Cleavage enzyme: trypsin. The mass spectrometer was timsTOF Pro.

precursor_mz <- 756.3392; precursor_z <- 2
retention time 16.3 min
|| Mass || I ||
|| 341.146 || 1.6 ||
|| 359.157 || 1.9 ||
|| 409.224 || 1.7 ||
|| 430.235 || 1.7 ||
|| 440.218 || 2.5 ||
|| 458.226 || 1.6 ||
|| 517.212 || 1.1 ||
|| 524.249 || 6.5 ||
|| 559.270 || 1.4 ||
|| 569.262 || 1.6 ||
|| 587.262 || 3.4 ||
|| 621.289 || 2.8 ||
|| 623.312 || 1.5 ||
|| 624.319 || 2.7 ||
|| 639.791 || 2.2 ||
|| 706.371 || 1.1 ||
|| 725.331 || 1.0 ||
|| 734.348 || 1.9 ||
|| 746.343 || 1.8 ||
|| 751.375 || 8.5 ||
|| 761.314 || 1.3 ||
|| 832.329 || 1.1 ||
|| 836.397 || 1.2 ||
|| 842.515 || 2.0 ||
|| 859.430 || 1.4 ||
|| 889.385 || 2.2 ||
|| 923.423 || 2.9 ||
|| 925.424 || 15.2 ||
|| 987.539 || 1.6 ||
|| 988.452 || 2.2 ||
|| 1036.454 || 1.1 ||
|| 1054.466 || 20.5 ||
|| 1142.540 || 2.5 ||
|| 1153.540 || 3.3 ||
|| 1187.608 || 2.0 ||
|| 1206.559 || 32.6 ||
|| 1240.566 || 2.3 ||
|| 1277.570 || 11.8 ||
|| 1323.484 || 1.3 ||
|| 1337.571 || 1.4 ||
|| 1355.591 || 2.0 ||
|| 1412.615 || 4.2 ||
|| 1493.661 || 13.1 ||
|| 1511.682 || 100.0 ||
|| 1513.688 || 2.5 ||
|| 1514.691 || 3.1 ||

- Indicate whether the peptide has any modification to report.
  Yes, it has propionamide on C7.

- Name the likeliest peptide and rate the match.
  VGDSVEC[Propionamide]QVDYAR
How sure: 0.90

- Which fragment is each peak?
  341.15: b4-H2O; 359.16: b4; 409.22: y3; 440.22: b5-H2O; 458.23: b5; 517.21: int C[Propionamide]QVD; 524.25: y4; 559.27: a6; 569.26: b6-H2O; 587.26: b6; 623.31: y5; 734.35: y6-NH3; 751.38: y6; 761.31: b7; 889.39: b8; 925.42: y7; 988.45: b9; 1036.45: y8-H2O; 1054.47: y8; 1153.54: y9; 1240.57: y10; 1337.57: b12; 1355.59: y11; 1412.62: y12; 1511.68: p